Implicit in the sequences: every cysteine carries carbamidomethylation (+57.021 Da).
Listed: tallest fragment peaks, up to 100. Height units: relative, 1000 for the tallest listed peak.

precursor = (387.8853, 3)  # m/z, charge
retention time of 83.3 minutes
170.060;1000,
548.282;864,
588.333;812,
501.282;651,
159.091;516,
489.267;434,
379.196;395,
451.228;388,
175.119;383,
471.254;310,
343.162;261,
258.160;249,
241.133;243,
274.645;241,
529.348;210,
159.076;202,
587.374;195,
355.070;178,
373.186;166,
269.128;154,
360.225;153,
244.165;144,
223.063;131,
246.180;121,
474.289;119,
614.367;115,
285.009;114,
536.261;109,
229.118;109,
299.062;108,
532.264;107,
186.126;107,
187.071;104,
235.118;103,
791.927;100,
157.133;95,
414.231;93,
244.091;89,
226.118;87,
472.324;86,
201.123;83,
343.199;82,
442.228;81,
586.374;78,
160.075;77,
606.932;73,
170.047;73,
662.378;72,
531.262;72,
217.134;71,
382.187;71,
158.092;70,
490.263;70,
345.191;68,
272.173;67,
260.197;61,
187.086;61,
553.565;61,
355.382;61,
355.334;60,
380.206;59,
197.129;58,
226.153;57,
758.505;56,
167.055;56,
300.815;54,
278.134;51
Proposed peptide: KPAGFIPFER
Probability: 98%
Chemical formula: C56H84N14O13
Precursor mass error: -0.1 ppm
Matched intensity: 27%
Bonds covered: 5 of 9
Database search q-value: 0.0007
Precursor neutral mass: 1160.634 Da
Stretches of unproven order: K1-P2, A3-F5, F8-E9
Matched peaks: 175.119 = y1, 451.228 = y3, 226.118 = y3^2, 548.282 = y4, 274.645 = y4^2, 226.153 = b2, 501.282 = b5, 614.367 = b6, 158.092 = y1-17, 531.262 = y4-17, 586.374 = a6, 373.186 = PAGF internal

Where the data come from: organism=Aquifex aeolicus. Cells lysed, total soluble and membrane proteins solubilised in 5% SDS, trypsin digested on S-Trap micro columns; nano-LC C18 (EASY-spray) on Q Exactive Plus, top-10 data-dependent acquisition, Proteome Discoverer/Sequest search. The sample: strain: VF5; material: cells; medium: SME mineral medium with thiosulfate under H2/CO2; time: late exponential phase; extract: total protein extract (5% SDS), S-Trap digestion. The protease here was trypsin. Fragmentation was carried out by HCD.